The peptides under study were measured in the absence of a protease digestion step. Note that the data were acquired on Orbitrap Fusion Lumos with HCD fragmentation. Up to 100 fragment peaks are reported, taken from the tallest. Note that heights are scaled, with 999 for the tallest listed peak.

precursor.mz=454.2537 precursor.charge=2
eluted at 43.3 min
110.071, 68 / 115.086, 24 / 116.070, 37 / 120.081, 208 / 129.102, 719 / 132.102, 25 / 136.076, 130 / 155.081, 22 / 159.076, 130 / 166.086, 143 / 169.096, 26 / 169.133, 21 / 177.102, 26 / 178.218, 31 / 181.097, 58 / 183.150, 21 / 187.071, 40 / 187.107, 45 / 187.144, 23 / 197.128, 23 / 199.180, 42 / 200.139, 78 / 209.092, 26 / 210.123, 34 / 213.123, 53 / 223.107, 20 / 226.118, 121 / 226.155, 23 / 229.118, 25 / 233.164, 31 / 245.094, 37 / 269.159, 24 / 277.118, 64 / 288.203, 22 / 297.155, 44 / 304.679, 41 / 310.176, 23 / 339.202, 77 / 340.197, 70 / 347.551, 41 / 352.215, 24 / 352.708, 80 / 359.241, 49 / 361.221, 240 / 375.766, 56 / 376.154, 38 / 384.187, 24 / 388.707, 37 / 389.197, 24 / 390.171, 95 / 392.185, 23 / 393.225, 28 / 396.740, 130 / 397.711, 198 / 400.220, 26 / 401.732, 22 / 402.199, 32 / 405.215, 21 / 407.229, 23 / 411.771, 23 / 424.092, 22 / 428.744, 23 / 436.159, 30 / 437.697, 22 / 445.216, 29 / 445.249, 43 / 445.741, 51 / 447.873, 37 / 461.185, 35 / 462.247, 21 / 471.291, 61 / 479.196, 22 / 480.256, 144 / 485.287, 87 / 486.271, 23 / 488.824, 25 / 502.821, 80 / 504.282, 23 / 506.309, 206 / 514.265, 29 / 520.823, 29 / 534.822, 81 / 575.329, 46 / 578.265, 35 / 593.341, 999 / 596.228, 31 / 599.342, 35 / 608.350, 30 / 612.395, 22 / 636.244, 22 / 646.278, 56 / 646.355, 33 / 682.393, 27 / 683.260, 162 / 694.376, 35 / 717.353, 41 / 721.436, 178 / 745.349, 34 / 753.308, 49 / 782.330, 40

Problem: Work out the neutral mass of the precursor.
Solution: In daltons, 906.493, from (m/z − 1.00728) × 2.

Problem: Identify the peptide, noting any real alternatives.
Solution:
* DAKSFARI (confidence 0.99)

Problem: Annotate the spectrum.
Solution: imm F (120.081), y1 (132.102), a2 (159.076), b2 (187.071), y2 (288.203), b3-H2O (297.155), y6-H2O++ (352.215), y6-NH3++ (352.708), y3 (359.241), y6++ (361.221), b4-H2O (384.187), b7++ (388.707), y7++ (396.740), b4 (402.199), prec-H2O++ (445.249), prec-NH3++ (445.741), int SFAR (462.247), y4 (506.309), y5-H2O (575.329), y5 (593.341), y6 (721.436)

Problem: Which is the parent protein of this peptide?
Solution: Delta-1-pyrroline-5-carboxylate dehydrogenase, mitochondrial (ALDH4A1, P30038), residues 393 to 400.

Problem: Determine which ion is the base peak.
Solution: mz=593.341; ion=y5; description=the last 5 residues (SFARI), charge 1+